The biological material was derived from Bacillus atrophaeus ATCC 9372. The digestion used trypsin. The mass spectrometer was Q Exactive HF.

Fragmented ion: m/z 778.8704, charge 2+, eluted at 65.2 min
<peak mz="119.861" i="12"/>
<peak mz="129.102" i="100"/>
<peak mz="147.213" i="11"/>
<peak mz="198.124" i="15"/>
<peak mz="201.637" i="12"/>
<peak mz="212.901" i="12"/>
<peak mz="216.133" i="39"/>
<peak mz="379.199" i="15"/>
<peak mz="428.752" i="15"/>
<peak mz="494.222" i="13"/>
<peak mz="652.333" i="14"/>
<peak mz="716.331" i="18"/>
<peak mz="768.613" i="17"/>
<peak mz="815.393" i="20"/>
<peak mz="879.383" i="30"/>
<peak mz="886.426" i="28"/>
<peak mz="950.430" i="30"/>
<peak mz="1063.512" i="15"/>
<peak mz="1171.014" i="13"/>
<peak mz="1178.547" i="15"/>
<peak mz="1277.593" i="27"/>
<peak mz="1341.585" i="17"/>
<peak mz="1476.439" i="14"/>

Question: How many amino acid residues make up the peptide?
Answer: Its length is 13 residues.

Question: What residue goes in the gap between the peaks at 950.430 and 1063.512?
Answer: Subtraction gives 113.082, which matches the residue mass of leucine or isoleucine (L/I) (113.084).

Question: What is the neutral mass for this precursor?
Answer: By the relation M = (m/z − 1.00728) × 2, M is 1555.726 Da.

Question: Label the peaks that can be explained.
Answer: 716.331 [y6]; 879.383 [y7]; 950.430 [y8]; 1063.512 [y9]; 1178.547 [y10]; 1341.585 [y11]; 216.133 [b2]; 379.199 [b3]; 494.222 [b4]; 129.102 [y1-H2O]; 652.333 [y6-CH4SO]; 815.393 [y7-CH4SO]; 886.426 [y8-CH4SO]; 198.124 [b2-H2O]

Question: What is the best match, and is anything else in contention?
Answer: SKYDLAYYTSM(+15.99)AK - confident, 99%

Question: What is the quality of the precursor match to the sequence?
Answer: theoretical_mz=778.8687; error=+2.2 ppm.